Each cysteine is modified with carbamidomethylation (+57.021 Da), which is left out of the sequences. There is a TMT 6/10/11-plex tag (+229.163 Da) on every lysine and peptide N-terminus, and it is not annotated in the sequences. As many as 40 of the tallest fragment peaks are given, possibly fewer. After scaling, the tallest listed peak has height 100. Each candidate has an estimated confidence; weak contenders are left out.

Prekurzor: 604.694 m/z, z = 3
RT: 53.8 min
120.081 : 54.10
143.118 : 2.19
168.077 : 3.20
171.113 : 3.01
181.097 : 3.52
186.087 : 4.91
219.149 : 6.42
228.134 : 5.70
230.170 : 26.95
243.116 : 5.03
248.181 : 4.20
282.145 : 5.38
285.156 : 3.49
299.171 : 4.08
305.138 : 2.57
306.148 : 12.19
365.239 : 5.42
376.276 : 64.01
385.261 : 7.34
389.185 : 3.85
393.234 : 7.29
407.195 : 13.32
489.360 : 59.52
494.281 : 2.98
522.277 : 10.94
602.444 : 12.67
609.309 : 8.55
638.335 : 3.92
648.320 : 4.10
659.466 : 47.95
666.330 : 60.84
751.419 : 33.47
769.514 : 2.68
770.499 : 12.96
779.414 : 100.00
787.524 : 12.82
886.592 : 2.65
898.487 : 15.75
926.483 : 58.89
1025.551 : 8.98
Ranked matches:
1. YESGLFVQGLLK, 0.99
Modified residues: only the fixed ones
Formula: C80[13C]8H140N16[15N]2O22
Theoretical neutral mass: 1811.0599 Da
Intensity explained: 90%
Backbone bonds with an ion: 11 of 11
Observed mass: 1811.060 Da
Order not fixed by the main ion series: none
Annotated peaks:
| m/z | ion |
|---|---|
| 376.276 | y1 +K |
| 489.360 | y2 +L |
| 602.444 | y3 +L |
| 659.466 | y4 +G |
| 787.524 | y5 +Q |
| 886.592 | y6 +V |
| 393.234 | b1 +Y |
| 522.277 | b2 +E |
| 609.309 | b3 +S |
| 666.330 | b4 +G |
| 779.414 | b5 +L |
| 926.483 | b6 +F |
| 1025.551 | b7 +V |
| 770.499 | y5-NH3 |
| 648.320 | b4-H2O |
| 365.239 | a1 |
| 494.281 | a2 |
| 638.335 | a4 |
| 751.419 | a5 |
| 898.487 | a6 |
| 143.118 | int GL-CO |
| 171.113 | int GL |
| 186.087 | int QG |
| 228.134 | int VQ |
| 285.156 | int VQG |
| 299.171 | int QGL |
| 120.081 | imm F |
| 230.170 | whole tag |

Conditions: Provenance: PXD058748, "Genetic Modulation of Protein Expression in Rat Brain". Organism(s): Rattus norvegicus. Enzymatic digestion was performed using trypsin. Instrument used: Orbitrap Fusion. Fragmentation used: HCD.